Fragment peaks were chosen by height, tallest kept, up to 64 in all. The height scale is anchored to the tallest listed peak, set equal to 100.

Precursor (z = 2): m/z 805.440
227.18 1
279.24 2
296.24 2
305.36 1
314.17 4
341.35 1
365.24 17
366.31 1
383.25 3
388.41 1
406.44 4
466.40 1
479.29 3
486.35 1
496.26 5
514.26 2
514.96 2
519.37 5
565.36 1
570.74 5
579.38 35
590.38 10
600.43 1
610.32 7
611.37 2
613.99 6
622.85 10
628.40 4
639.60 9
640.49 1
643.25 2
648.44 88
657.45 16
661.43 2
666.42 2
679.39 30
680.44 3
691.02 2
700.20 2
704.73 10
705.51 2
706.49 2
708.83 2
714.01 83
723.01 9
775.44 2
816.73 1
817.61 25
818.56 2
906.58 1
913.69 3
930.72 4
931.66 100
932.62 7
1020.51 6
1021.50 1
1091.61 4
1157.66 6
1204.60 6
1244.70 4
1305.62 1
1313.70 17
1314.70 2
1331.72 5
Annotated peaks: [(279.24, "y2"), (679.39, "y6"), (1020.51, "y9"), (1091.61, "y10"), (1204.60, "y11"), (406.44, "b1"), (519.37, "b2"), (590.38, "b3"), (817.61, "b5"), (931.66, "b6"), (1157.66, "b8"), (1244.70, "b9"), (1331.72, "b10"), (913.69, "b6-H2O"), (1313.70, "b10-H2O"), (680.44, "y6 M+1"), (818.56, "b5 M+1"), (932.62, "b6 M+1"), (1021.50, "y9 M+1")]
Possible identities: {"[+304.2054]-TLANLNPESSLF": "99%"}
Molecular formula: C65[13C]7H116N17[15N]O23; Monoisotopic mass: 1608.8666 Da; Neutral mass: 1608.865 Da; Peptide ends: one end was not made by the enzyme

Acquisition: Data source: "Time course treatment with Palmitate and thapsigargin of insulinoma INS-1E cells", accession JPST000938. Source species: Rattus rattus. The sample: material: INS-1E insulinoma cells; strain: INS-1E. Digestion protease: trypsin. Fragmentation by CID; spectra measured on LTQ Orbitrap Velos. Fragment masses are of low resolution, good to about 0.5 m/z.